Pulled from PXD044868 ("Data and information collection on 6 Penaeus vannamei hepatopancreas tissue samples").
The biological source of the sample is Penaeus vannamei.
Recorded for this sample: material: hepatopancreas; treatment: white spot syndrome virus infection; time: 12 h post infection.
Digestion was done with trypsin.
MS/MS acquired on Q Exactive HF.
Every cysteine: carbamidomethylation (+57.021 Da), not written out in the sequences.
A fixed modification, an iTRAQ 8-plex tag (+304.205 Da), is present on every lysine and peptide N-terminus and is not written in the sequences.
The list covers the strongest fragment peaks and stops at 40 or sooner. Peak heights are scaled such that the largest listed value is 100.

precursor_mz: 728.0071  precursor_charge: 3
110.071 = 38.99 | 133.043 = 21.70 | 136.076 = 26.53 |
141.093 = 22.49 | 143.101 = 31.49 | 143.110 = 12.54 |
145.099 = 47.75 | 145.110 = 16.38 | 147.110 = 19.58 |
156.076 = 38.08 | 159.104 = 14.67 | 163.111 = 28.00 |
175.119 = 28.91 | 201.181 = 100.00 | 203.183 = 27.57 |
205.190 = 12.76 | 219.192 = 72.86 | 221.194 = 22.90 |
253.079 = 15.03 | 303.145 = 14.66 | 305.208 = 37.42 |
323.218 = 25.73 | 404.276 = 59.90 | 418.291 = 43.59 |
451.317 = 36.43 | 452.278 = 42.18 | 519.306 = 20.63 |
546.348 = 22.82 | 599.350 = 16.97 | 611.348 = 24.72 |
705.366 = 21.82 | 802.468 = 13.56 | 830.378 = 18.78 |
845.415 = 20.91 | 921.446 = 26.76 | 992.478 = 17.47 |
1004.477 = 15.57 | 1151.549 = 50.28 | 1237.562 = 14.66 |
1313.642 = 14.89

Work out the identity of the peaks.
156.08 y1 +H, 303.15 y2 +F, 830.38 y7, 404.28 b1 +V, 519.31 b2 +D, 705.37 b4 +GE, 921.45 b6 +TD, 992.48 b7 +A, 110.07 imm H, 133.04 imm C(cam)

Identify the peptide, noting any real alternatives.
VDGETDACSLGQDINFH
Est. probability: 99%
Close rivals: nothing close

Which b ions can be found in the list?
b1, b2, b4, b6 and b7.

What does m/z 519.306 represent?
Peak m/z 519.306 -> b2: the first 2 residues (VD), charge 1+.

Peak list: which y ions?
y1, y2 and y7.